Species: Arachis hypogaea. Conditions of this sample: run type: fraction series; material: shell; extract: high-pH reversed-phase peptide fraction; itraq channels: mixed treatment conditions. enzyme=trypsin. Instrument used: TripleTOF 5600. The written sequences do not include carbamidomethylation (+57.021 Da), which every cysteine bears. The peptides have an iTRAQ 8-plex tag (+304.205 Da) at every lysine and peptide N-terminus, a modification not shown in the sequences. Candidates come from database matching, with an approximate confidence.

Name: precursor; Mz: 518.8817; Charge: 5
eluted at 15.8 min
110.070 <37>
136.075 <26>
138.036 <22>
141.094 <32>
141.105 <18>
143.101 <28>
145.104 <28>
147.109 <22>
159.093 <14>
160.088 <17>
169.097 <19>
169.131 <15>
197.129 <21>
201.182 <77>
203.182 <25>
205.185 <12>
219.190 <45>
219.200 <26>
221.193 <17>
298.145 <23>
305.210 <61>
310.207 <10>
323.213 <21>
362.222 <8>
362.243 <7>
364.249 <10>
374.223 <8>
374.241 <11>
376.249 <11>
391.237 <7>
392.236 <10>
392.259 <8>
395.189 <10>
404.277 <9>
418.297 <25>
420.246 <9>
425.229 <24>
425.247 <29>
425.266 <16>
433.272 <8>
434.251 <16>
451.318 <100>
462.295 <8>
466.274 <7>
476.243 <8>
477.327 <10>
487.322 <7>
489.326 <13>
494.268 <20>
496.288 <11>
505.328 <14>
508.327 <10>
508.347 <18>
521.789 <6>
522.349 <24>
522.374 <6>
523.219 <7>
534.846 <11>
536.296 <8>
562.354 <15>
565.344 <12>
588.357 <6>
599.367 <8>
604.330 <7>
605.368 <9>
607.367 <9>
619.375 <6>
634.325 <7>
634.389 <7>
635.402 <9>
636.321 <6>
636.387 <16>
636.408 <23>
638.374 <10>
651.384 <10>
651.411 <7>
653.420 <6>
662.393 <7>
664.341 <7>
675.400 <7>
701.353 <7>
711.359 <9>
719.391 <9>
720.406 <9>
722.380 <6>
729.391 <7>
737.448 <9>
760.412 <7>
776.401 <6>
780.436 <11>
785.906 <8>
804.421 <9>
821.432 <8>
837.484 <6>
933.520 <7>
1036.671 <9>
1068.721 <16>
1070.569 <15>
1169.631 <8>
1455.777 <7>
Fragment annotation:
451.318,y1 +K
522.349,y2 +A
651.411,y3 +E
780.436,y4 +E
505.328,b2 +SL
933.520,b6
1070.569,b7 +H
1169.631,b8 +V
1455.777,b11 +QAS
487.322,b2-H2O
719.391,b11-H2O++
776.401,b12-H2O++
364.249,a1
477.327,a2
110.070,immonium H
305.210,intact tag
Leading candidate: SLELEGHVQASNAAVEEAK, probability 98%
Mods: only the fixed ones; Calculated mass: 2589.3860 Da; Error: -5.3 ppm; Matched intensity: 22%; Cleavages seen: 9 of 18; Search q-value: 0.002; Stretches of unproven order: S1-L2, E3-G6, Q9-S11, N12-V15